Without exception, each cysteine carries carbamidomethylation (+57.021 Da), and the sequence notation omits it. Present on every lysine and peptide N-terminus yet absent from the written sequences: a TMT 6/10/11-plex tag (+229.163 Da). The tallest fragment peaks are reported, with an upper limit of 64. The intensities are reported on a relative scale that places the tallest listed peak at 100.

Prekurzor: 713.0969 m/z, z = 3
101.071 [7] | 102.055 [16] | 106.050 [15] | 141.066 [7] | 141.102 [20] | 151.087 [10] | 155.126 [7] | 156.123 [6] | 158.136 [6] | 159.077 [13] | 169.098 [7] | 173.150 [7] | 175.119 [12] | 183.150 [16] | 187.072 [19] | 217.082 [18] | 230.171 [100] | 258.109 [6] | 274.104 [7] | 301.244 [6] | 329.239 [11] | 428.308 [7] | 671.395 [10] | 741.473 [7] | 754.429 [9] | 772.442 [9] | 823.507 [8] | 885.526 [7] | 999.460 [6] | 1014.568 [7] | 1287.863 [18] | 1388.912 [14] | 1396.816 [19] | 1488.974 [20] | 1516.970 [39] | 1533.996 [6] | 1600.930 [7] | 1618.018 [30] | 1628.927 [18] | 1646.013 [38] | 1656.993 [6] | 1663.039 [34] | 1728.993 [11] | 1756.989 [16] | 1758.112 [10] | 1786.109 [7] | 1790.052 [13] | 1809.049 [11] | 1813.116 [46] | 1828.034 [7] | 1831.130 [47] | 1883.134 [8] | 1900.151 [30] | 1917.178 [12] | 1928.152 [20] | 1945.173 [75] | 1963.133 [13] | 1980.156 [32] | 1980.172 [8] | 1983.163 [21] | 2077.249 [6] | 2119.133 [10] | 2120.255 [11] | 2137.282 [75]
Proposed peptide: VVVVDCKKEAFR (probable, 90%)
Elemental formula: C88[13C]12H168N21[15N]3O24S | Calculated mass: 2136.2698 Da | Mass error: -0.4 ppm | Intensity explained: 30% | Backbone bonds with an ion: 4 of 11 | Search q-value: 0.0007 | Protein: Mitochondrial import inner membrane translocase subunit TIM50 (TIMM50, Q3ZCQ8) | Position in protein: 244-255 | Measured neutral mass: 2136.269 Da | Order not shown by the fragments: V3-D5, C6-F11
Fragment ions:
102.055: E immonium
175.119: y1+
230.171: cleaved tag
301.244: a1+
329.239: b1+
428.308: b2+
741.473: b5+
1396.816: y7+
1809.049: y11+
1945.173: b11-H2O+
2137.282: precursor+

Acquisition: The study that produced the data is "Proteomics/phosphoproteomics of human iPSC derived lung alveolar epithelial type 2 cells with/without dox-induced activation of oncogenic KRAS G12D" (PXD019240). The sample analysed here came from Homo sapiens. Sample conditions: strain: iPSC line with NKX2-1 GFP and SFTPC tdTomato reporters; material: iPSC-derived alveolar epithelial type 2 cells; genotype: doxycycline-inducible KRAS G12D in AAVS1; extract: whole proteome; tmt mix: doxycycline vs vehicle. The enzyme used for digestion was trypsin. Mass spectrometer: Q Exactive HF-X. Fragment peaks have been charge-reduced to 1+ wherever their charge could be determined.